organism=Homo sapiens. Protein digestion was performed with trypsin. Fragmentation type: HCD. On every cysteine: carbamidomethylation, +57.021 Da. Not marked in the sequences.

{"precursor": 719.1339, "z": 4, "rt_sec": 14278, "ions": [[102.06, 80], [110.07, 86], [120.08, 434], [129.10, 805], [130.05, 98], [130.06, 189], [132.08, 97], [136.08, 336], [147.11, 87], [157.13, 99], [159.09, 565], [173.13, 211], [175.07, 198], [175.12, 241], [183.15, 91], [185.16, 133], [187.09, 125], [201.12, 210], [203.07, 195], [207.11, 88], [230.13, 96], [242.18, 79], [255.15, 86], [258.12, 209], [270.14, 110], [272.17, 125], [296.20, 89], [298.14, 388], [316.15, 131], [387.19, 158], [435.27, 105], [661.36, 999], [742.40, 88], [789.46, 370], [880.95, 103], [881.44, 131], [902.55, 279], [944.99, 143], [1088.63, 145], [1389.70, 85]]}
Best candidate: DSLAWLSLVKEELGDEWLKPELFR (confidence 0.99)
Mods: none
Theoretical neutral mass: 2872.5011 Da
From protein: Deoxyribose-phosphate aldolase (DERA, Q9Y315)
Position in protein: 264-287
Precursor neutral mass: 2872.506 Da
Stretches of unproven order: D1-S2, W5-V9, E11-L13, G14-E16, P20-E21, L22-F23
Annotation: 102.06 E immonium, 120.08 F immonium, 159.09 W immonium, 173.13 int(SL-CO), 175.07 a2, 175.12 y1, 201.12 int(SL), 203.07 b2, 230.13 int(AW-CO), 242.18 int(LK), 258.12 int(AW), 298.14 b3-H2O, 316.15 b3, 387.19 b4, 435.27 y3, 661.36 y5, 789.46 y6, 880.95 y14++, 881.44 y14++ isotope, 902.55 y7, 944.99 y15++, 1088.63 y8, 1389.70 y11